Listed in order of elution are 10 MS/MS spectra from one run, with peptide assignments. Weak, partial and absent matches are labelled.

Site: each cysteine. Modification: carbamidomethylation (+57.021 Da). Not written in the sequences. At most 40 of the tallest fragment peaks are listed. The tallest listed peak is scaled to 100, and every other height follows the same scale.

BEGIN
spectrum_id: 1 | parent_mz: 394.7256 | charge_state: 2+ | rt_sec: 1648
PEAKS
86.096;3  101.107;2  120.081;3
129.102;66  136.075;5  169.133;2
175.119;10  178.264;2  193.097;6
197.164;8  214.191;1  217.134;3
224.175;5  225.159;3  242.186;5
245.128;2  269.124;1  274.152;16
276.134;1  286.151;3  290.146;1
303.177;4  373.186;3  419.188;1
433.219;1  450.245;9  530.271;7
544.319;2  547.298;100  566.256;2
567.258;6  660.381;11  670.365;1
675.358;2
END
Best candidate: no peptide assigned

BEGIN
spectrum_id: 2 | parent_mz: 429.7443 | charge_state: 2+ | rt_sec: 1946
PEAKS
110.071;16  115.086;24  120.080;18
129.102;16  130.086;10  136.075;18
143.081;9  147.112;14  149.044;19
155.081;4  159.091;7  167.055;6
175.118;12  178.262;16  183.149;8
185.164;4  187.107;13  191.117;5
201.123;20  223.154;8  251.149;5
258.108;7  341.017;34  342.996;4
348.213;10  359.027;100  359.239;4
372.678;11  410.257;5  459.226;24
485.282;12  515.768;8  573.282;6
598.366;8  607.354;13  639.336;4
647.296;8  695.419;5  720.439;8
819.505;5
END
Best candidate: YPIVNPR
ID confidence: 75%
Identified fragments: 175.118 y(1) | 485.282 y(4) | 598.366 y(5) | 695.419 y(6) | 348.213 y(6)++ | 136.075 Y immonium

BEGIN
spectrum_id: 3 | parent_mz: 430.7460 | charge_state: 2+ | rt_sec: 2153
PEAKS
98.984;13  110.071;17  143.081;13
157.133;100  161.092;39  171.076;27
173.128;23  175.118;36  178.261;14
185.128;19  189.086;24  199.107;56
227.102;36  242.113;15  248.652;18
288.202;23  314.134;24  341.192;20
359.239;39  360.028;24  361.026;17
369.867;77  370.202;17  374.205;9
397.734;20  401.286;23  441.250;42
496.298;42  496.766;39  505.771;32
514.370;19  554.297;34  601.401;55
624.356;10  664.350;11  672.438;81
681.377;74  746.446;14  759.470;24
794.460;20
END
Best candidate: none found
Some peaks fit a peptide that may have been co-isolated: TSASIILR (2+), giving 175.118 y(1) | 189.086 b(2) | 288.202 y(2) | 401.286 y(3) | 514.370 y(4) | 601.401 y(5) | 672.438 y(6) | 759.470 y(7)

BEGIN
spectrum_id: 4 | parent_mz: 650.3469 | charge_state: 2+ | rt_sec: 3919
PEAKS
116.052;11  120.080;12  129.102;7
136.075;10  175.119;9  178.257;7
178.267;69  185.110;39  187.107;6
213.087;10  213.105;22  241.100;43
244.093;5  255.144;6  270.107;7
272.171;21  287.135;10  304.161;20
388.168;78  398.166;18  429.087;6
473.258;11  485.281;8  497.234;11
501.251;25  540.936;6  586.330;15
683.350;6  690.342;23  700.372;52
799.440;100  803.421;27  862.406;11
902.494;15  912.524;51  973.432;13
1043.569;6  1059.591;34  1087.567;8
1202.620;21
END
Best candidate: none found

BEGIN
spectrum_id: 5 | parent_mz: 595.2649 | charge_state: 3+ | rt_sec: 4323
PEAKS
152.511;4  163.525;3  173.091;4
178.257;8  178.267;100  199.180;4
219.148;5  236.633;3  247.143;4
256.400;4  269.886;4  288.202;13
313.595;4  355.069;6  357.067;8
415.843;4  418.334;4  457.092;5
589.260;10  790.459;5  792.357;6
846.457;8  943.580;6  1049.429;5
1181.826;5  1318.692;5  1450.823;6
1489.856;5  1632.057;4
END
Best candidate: unassigned

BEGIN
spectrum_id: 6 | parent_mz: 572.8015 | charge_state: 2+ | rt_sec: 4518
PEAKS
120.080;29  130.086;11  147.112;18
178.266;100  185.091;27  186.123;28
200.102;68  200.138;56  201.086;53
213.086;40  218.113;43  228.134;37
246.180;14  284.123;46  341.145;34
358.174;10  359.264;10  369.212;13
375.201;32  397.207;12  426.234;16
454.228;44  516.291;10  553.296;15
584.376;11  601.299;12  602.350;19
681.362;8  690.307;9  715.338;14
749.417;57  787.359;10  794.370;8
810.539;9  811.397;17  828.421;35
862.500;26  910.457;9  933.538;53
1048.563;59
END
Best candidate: no peptide assigned

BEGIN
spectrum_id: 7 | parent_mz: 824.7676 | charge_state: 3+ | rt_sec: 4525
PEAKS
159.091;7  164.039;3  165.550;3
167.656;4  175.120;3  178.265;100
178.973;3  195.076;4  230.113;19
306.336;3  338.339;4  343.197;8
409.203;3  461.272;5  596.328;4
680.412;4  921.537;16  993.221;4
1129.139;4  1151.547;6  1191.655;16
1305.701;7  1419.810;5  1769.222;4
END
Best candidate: unknown

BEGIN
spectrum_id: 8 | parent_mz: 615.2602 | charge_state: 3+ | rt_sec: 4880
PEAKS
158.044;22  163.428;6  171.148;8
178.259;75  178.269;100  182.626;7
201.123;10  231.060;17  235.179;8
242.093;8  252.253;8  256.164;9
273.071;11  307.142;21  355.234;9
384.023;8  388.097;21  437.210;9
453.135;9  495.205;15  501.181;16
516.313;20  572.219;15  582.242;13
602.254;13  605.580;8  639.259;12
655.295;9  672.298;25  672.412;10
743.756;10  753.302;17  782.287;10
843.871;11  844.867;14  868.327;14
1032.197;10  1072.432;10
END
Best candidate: no reliable match

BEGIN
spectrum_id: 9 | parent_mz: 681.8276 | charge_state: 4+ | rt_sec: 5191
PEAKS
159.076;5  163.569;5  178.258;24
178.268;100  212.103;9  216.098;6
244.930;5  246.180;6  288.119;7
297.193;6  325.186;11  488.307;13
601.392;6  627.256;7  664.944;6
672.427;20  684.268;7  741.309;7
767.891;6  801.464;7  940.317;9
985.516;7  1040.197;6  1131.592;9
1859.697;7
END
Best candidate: not identified

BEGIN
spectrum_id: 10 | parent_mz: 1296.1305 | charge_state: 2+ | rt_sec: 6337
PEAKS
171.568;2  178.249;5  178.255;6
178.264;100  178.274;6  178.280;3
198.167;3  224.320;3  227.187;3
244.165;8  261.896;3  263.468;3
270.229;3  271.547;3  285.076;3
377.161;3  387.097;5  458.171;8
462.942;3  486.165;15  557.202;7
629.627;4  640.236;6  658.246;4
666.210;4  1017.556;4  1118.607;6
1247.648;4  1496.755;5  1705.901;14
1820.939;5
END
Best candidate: no peptide assigned

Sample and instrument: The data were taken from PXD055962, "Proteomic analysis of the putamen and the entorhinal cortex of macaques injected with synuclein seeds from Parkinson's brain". Conditions of this sample: organism: Papio (baboon). Protease used: trypsin. Mass spectrometer Orbitrap Fusion Lumos, fragmentation HCD.